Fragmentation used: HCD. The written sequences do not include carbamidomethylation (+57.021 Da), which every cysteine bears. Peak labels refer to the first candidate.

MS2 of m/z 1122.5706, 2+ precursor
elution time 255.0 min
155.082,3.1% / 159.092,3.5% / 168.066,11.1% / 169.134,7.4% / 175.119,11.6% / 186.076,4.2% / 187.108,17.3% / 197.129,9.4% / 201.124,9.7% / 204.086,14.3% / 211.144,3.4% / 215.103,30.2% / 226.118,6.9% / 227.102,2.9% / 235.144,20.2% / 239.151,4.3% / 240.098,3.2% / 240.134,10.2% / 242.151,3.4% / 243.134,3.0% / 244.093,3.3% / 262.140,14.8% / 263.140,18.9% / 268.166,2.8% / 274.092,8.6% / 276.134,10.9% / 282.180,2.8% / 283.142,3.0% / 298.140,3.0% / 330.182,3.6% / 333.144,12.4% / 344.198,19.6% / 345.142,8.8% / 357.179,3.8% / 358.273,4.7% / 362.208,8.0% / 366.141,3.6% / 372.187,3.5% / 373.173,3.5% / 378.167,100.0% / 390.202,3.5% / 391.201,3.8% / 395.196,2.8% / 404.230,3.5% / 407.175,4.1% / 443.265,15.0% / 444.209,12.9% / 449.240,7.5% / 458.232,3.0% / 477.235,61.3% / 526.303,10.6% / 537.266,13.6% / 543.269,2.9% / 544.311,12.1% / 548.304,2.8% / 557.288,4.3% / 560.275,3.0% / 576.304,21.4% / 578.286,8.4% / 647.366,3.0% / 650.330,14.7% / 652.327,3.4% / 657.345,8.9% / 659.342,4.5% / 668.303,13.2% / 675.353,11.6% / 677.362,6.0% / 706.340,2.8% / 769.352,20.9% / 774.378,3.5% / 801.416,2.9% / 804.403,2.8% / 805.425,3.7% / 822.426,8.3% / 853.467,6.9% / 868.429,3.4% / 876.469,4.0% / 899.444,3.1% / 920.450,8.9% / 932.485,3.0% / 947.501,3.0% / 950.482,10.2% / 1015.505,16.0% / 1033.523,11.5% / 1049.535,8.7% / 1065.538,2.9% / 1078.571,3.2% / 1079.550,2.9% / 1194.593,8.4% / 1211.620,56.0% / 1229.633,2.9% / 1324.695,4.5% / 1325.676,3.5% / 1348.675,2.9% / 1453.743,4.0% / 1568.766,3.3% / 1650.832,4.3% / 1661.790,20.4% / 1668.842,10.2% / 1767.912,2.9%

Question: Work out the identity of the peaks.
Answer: 169.134 is int. PV-28; 187.108 is a2; 197.129 is int. PV; 201.124 is int. VT; 211.144 is int. IP; 215.103 is b2; 235.144 is int. VY-28; 242.151 is int. QI; 244.093 is int. DQ; 262.140 is y2; 263.140 is int. VY; 276.134 is int. FQ; 344.198 is int. PVF; 345.142 is int. TDQ; 357.179 is int. DQI; 362.208 is int. VYV; 372.187 is y3-18; 373.173 is y3-17; 378.167 is b3; 390.202 is y3; 404.230 is int. FQK; 407.175 is int. MFQ; 443.265 is int. PVFV; 444.209 is int. VTDQ; 449.240 is a4; 477.235 is b4; 537.266 is y4; 544.311 is int. PVFVT; 576.304 is b5; 659.342 is b6-18; 668.303 is y5; 675.353 is int. PVFVTM; 677.362 is b6; 769.352 is y6; 774.378 is b7-18; 868.429 is y7; 920.450 is b8; 1015.505 is y8; 1033.523 is b9; 1194.593 is y10-17; 1211.620 is y10; 1229.633 is b11; 1324.695 is y11; 1650.832 is y14-18; 1668.842 is y14; 1767.912 is y15

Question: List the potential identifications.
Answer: DVYVVTDQIPVFVTMFQKN(deam) (very strong, 99%)